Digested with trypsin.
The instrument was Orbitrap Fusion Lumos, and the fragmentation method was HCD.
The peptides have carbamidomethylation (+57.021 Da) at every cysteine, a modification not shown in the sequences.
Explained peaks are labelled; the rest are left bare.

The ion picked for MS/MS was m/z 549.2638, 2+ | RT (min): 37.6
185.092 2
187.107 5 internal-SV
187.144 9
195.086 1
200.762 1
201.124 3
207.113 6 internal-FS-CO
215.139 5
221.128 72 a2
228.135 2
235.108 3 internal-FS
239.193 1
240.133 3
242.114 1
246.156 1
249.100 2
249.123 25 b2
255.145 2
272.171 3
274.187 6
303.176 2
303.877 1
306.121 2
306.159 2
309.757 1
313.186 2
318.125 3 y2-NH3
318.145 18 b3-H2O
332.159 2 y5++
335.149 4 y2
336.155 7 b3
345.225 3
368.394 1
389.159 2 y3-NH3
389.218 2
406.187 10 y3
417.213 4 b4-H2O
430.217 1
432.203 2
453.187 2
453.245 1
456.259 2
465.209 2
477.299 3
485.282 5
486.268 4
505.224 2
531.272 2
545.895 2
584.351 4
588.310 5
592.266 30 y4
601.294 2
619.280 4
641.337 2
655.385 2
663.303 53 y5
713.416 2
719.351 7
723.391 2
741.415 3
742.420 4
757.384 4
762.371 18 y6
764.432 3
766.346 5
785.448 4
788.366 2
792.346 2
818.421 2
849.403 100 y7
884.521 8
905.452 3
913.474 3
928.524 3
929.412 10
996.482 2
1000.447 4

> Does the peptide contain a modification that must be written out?
None.

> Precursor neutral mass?
The value is 1096.513 Da, the product of (m/z − 1.00728) and 2.

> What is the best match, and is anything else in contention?
TFSVAWACR - confident
Probable co-eluting peptide: KEALEGLYSAVNVPR (3+, m/z 549.30): y2 272.171, y4 485.282, y5 584.351, y6 655.385, b7 741.415, y7 742.420